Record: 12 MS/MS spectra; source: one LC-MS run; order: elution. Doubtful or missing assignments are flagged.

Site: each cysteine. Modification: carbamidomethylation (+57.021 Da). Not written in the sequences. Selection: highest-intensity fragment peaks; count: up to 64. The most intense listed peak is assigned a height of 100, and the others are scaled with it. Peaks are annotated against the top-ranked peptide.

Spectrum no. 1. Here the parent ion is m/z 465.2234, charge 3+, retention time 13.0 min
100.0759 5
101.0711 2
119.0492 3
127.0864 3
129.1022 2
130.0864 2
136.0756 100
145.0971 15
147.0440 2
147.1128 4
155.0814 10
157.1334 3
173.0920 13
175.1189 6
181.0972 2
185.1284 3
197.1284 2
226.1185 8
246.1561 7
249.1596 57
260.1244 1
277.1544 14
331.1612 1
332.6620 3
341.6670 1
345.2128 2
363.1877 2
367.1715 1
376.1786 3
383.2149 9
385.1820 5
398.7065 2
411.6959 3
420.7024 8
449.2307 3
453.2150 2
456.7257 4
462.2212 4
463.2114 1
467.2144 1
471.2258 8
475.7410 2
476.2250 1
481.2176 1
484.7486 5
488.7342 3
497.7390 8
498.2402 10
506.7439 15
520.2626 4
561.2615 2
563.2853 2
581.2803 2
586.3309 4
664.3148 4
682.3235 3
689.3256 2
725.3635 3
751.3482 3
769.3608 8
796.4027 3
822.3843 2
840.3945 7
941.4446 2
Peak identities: nothing assigned
Call: not identified
Observed mass: 1392.648 Da

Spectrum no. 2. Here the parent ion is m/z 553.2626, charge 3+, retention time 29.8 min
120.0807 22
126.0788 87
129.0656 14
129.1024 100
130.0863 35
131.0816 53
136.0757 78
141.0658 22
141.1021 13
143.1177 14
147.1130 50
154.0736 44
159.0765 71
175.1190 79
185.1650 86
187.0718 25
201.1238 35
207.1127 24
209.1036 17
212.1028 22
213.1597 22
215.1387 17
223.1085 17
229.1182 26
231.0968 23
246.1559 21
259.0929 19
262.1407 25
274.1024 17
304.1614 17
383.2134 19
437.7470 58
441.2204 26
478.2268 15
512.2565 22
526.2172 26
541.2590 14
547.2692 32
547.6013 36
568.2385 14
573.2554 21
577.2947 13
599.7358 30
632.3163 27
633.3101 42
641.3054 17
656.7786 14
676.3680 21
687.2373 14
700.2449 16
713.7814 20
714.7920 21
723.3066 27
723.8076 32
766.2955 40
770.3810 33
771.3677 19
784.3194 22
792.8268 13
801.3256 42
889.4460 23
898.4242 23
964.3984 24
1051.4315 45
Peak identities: 175.1190 -> y1; 185.1650 -> a2; 213.1597 -> b2; 304.1614 -> y2; 441.2204 -> y3; 573.2554 -> y9(2+); 714.7920 -> y12-17(2+); 723.3066 -> y12(2+); 723.8076 -> y12(2+) 13C; 770.3810 -> y6
Call: VLDANSCQSELHER 0.99
Theoretical neutral mass: 1656.7526 Da
Observed mass: 1656.766 Da

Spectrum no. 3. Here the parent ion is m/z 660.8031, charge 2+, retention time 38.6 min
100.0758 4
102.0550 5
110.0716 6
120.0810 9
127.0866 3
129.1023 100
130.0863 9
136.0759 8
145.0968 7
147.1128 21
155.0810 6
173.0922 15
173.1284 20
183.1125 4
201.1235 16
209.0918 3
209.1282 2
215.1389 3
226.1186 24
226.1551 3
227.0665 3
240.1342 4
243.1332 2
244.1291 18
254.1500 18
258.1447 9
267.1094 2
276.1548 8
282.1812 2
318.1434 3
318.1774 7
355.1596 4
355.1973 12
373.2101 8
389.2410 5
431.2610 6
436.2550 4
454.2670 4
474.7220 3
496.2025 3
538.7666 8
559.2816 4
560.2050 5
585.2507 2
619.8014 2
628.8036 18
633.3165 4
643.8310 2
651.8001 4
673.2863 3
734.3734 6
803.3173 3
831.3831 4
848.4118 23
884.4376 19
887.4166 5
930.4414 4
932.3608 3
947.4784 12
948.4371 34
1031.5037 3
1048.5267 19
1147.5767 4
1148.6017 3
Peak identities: 102.0550 -> immonium E; 129.1023 -> y1-18; 130.0863 -> y1-17; 147.1128 -> y1; 173.1284 -> a2; 183.1125 -> b2-18; 201.1235 -> b2; 258.1447 -> y2-18; 276.1548 -> y2; 389.2410 -> y3; 559.2816 -> b5; 628.8036 -> precursor-64(2+); 651.8001 -> precursor-18(2+); 803.3173 -> b7; 932.3608 -> b8
Call: TVTEQN[Ammonia-loss]M[Oxidation]EIEK 0.50 or TVTEQ[Ammonia-loss]NM[Oxidation]EIEK 0.20
Observed mass: 1319.592 Da

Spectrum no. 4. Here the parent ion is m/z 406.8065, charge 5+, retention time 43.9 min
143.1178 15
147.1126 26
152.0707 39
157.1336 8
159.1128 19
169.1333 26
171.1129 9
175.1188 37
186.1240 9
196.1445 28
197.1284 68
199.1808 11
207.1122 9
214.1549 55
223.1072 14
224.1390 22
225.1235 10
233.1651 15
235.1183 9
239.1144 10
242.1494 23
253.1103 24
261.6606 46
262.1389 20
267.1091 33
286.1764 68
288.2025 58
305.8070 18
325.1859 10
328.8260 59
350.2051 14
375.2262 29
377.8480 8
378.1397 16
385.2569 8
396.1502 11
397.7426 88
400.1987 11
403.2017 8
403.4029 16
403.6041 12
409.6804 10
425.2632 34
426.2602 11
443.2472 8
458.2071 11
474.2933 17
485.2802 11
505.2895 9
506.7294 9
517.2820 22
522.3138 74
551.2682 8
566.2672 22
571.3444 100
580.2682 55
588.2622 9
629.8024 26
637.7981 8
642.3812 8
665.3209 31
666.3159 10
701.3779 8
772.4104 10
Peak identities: nothing assigned
Call: unknown
Observed mass: 2028.996 Da

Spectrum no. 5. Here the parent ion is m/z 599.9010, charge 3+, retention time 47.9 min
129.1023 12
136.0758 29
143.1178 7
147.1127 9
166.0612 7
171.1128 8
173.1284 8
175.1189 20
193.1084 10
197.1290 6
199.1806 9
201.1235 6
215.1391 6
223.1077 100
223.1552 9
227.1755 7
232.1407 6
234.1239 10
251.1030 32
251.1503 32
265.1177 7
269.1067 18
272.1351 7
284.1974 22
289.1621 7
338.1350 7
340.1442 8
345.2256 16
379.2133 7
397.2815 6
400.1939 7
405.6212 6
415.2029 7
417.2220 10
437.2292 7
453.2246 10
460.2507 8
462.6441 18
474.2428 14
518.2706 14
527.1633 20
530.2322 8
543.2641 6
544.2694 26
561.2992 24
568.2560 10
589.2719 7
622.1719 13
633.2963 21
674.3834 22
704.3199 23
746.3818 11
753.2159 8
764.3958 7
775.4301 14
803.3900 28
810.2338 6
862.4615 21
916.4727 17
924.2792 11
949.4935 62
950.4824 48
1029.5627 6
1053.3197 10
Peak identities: 175.1189 -> y1; 269.1067 -> b2; 272.1351 -> y2-17; 289.1621 -> y2; 340.1442 -> b3; 400.1939 -> y3-17; 417.2220 -> y3; 453.2246 -> b4; 518.2706 -> y4; 589.2719 -> y10(2+); 633.2963 -> y5; 746.3818 -> y6
Call: HMALDMGNEIDTQNR, carrying an iron(III) ion in place of three protons (+52.911 Da) at an undetermined site 0.40
Observed mass: 1796.681 Da

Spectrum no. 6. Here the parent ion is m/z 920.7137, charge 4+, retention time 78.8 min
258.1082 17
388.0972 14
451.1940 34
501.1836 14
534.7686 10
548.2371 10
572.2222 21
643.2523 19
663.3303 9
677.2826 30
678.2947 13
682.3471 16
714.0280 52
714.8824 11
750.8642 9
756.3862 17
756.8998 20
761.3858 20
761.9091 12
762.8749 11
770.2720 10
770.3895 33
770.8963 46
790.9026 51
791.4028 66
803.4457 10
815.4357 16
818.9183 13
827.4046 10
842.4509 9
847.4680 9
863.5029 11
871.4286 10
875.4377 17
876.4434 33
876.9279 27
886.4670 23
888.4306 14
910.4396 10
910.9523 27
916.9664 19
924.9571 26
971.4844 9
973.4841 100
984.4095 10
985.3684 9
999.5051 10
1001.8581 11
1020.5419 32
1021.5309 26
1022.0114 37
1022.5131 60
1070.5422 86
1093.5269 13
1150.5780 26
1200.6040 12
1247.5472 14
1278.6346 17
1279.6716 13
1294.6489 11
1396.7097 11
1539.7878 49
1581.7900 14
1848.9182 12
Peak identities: nothing assigned
Call: unassigned
Observed mass: 3678.826 Da

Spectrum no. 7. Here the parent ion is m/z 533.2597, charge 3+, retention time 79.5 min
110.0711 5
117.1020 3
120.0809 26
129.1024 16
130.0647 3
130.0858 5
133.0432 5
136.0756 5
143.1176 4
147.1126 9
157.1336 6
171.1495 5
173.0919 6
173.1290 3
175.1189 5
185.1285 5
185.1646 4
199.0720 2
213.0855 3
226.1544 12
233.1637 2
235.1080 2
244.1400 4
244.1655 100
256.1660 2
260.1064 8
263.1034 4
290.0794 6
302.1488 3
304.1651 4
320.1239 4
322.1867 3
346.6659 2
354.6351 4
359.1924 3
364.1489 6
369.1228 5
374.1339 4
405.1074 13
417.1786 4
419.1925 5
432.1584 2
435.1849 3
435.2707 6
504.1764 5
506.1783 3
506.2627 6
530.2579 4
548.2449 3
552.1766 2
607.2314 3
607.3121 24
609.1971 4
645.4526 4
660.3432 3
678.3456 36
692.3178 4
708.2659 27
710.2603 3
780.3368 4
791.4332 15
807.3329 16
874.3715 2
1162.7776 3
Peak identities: 120.0809 -> immonium F; 129.1024 -> y1-18; 130.0858 -> y1-17; 133.0432 -> immonium C(cam); 147.1126 -> y1; 157.1336 -> internal IA-28; 173.0919 -> internal AT; 185.1285 -> internal IA; 213.0855 -> internal DP; 226.1544 -> y2-18; 235.1080 -> internal DF-28; 244.1655 -> y2; 260.1064 -> b2; 263.1034 -> internal DF; 290.0794 -> internal CE; 304.1651 -> internal FGV; 320.1239 -> internal DFG; 359.1924 -> y3; 364.1489 -> internal TFD; 405.1074 -> internal CED; 419.1925 -> internal DFGV; 435.1849 -> internal ATFD; 504.1764 -> b4; 506.2627 -> y4; 552.1766 -> internal CEDF; 607.3121 -> y5; 678.3456 -> y6; 708.2659 -> b6; 791.4332 -> y7; 807.3329 -> b7
Call: VCEDFGVIATFDPK 0.99
Theoretical neutral mass: 1596.7494 Da
Observed mass: 1596.757 Da

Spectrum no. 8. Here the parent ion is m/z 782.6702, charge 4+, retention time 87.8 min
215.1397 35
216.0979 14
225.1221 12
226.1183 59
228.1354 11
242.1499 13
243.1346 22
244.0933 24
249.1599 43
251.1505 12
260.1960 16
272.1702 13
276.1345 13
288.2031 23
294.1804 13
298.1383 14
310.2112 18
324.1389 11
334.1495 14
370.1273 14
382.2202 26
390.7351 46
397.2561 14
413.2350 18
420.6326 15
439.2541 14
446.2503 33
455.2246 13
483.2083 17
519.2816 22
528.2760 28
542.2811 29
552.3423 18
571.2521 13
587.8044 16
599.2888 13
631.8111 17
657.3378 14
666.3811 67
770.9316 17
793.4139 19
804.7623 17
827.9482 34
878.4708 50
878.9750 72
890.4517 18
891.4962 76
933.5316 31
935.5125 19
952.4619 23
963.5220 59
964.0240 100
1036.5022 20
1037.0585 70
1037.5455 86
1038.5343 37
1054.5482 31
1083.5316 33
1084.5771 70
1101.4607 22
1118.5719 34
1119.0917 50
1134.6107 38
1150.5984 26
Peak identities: 260.1960 -> y2; 310.2112 -> b3; 397.2561 -> y3; 439.2541 -> internal PVIE; 552.3423 -> b5; 666.3811 -> b6; 770.9316 -> y13(2+); 827.9482 -> y14(2+); 878.4708 -> y15(2+); 878.9750 -> y15(2+) 13C; 891.4962 -> b8; 963.5220 -> y17(2+); 964.0240 -> y17(2+) 13C; 1037.0585 -> y18(2+); 1054.5482 -> b9; 1084.5771 -> y9; 1119.0917 -> b20-18(2+)
Call: IPVIENPQYFGITNSQLKPDTFVQHIK at M+1 0.30 or IPVIENPQYFGITN[Deamidated]SQLKPDTFVQHIK 0.30
Observed mass: 3126.652 Da (M+1 peak)

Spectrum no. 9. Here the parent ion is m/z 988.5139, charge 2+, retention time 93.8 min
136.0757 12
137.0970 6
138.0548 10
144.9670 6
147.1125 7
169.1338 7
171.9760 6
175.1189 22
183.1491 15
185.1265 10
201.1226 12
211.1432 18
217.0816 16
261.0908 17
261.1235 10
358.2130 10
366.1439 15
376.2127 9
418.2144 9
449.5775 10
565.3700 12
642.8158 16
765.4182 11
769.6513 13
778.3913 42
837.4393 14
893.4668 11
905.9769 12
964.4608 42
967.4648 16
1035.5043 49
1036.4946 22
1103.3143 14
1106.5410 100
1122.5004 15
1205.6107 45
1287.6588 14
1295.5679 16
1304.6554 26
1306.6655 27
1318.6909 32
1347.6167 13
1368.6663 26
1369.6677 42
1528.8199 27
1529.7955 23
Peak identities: 175.1189 -> y1; 183.1491 -> internal PL-28; 211.1432 -> internal PL; 217.0816 -> b2; 565.3700 -> internal PLLVAA; 778.3913 -> y7; 964.4608 -> y8; 1035.5043 -> y9; 1106.5410 -> y10; 1205.6107 -> y11; 1318.6909 -> y12; 1528.8199 -> y14
Call: TN[Deamidated]GSSPLLVAAWGACTLTR 0.80 or TNGSSPLLVAAWGACTLTR at M+1 0.10
Observed mass: 1975.013 Da

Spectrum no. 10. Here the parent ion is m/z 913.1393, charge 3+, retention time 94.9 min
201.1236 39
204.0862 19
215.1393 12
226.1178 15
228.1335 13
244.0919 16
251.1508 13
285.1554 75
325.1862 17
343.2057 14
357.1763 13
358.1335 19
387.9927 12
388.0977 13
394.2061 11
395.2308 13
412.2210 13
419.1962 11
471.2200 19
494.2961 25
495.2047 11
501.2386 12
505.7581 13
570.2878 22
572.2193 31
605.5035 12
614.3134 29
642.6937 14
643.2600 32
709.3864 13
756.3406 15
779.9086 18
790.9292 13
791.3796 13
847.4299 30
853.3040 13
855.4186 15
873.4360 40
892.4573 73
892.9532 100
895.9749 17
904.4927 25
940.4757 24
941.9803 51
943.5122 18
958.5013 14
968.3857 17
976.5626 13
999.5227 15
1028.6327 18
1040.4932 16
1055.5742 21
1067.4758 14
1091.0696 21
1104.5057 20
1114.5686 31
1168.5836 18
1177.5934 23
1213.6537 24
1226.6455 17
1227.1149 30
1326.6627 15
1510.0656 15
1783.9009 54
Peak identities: 201.1236 -> y2-17; 285.1554 -> b3; 357.1763 -> internal ENI; 855.4186 -> b8; 892.4573 -> y16(2+); 892.9532 -> y16(2+) 13C; 941.9803 -> y17(2+); 976.5626 -> y9; 1168.5836 -> y21-18(2+); 1177.5934 -> y21(2+); 1227.1149 -> y22(2+); 1783.9009 -> y16
Call: NGIVN[Deamidated]ENIVPEGYDFVFRPISASAK 0.35 or NGIVNEN[Deamidated]IVPEGYDFVFRPISASAK 0.25
Observed mass: 2736.396 Da

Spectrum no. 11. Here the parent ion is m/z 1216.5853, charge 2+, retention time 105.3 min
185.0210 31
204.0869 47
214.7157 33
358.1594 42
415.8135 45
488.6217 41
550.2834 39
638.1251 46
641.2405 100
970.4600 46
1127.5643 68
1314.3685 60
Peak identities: 970.4600 -> y7; 1127.5643 -> b10
Call: VEDVEALDQKGYNAREFYER at M+1 0.30 or VEDVEALDQKGYN[Deamidated]AREFYER 0.15
Observed mass: 2431.156 Da (M+1 peak)

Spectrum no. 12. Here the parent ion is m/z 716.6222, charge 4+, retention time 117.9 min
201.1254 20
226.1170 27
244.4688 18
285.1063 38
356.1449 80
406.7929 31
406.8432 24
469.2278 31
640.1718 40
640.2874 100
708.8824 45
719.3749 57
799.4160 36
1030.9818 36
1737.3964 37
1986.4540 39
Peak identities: nothing assigned
Call: unassigned
Observed mass: 2862.460 Da

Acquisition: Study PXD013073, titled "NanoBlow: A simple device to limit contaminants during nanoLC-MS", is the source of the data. In terms of species, the sample is from Mus musculus. Sample details: material: brain tryptic digest; dose: 100 ng peptide injected. The sample was digested using trypsin. Mass spectrometer Q Exactive, fragmentation HCD.